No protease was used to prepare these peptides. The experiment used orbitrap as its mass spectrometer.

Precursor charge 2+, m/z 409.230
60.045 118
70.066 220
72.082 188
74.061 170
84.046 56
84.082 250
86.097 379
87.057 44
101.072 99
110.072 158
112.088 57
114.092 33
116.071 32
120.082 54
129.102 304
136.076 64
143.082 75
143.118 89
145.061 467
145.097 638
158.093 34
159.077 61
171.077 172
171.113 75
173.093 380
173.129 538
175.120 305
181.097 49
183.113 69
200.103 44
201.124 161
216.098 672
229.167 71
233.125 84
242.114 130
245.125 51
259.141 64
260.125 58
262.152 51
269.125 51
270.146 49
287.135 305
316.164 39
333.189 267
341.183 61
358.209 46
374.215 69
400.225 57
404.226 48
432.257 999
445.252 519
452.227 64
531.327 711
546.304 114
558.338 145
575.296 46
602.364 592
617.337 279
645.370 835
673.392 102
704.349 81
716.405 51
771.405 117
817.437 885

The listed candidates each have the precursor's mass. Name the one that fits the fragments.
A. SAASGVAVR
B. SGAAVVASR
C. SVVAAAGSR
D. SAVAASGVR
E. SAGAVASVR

Candidate B: SGAAVVASR.

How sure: secure, 99%
Peak labels: 60.045 a1; 72.082 imm(V); 112.088 imm(R-NH3); 145.061 b2; 158.093 y1-NH3; 175.120 y1; 200.103 int GAA; 216.098 b3; 245.125 y2-NH3; 259.141 a4; 262.152 y2; 269.125 b4-H2O; 287.135 b4; 316.164 y3-NH3; 333.189 y3; 400.225 p-H2O²⁺; 432.257 y4; 531.327 y5; 602.364 y6